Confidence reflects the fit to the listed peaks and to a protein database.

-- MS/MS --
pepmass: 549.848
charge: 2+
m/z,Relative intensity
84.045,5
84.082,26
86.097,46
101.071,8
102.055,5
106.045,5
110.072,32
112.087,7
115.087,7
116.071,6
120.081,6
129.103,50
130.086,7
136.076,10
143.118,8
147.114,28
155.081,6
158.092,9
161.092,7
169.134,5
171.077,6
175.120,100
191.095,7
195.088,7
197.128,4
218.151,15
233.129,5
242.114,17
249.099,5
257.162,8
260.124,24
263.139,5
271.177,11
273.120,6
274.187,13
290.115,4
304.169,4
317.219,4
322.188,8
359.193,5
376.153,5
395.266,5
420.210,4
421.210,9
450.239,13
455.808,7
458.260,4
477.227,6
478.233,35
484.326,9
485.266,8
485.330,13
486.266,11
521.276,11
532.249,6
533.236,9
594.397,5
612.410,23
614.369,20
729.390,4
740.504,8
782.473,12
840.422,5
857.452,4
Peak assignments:
147.114	y_1 +K
218.151	y_2 +A
317.219	y_3 +V
612.410	y_6 +PVV
740.504	y_7 +K
455.808	y_9²⁺ +AV
260.124	b_3 +TSA
359.193	b_4 +V
782.473	b_8
129.103	y_1-H2O
130.086	y_1-NH3
171.077	b_2-H2O
242.114	b_3-H2O
161.092	a_2
395.266	int PVVV
84.082	imm. K-NH3
Proposed peptide: TSAVKPVVVAK (99%)
Elemental formula: C50H91N13O14; Theoretical neutral mass: 1097.6808 Da; Intensity explained: 31%; Backbone bonds with an ion: 7 of 10; Protein match: Acetyltransferase Pat (SRIMR7_09985, A0ABY3YWX5); Residues: 448-458

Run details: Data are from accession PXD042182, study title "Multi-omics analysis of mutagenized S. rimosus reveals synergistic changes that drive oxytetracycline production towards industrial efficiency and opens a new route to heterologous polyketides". Species sampled: Streptomyces rimosus subsp. rimosus. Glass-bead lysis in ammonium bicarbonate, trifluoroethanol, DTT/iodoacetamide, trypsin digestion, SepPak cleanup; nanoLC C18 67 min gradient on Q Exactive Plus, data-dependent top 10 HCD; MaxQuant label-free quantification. Conditions of this sample: material: cells. Proteins were digested with trypsin. Fragment m/z values are singly charged equivalents where a charge could be assigned, and as recorded otherwise.